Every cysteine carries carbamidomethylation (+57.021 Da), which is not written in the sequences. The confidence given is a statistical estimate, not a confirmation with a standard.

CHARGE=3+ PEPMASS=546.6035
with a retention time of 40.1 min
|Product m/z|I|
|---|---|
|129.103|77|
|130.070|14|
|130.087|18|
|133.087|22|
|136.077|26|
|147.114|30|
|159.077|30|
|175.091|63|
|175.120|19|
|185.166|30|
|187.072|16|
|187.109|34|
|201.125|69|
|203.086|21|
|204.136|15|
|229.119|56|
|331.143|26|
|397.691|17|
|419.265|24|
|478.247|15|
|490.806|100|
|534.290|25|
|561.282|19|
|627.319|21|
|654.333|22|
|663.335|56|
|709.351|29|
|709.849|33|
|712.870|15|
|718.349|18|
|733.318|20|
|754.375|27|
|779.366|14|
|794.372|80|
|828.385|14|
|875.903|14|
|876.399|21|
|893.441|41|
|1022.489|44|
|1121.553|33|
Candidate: MAQSVVEVMEDSKGK - 99%
Modifications: none
Molecular formula: C67H116N18O25S2
Calculated mass: 1636.7800 Da
Error: +5.3 ppm
Cleavages seen: 11 of 14
Protein match: V-type proton ATPase subunit C 2 (ATP6V1C2, Q8NEY4)
Residues: 71-85
Organism: Homo sapiens
Observed mass: 1636.789 Da
Fragment matches: y1-H2O = 129.103, y1-NH3 = 130.087, y1 = 147.114, a2 = 175.091, y2-NH3 = 187.109, int. VE-CO = 201.125, b2 = 203.086, y2 = 204.136, int. VE = 229.119, b3 = 331.143, y7²⁺ = 397.691, y4 = 419.265, y5 = 534.290, y10²⁺ = 561.282, y12²⁺ = 654.333, y6 = 663.335, y13-H2O²⁺ = 709.351, y13-NH3²⁺ = 709.849, y7 = 794.372, y8 = 893.441, y9 = 1022.489, y10 = 1121.553

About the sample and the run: The sample material stems from Homo sapiens. The enzyme used for digestion was trypsin. Precursors were fragmented using HCD.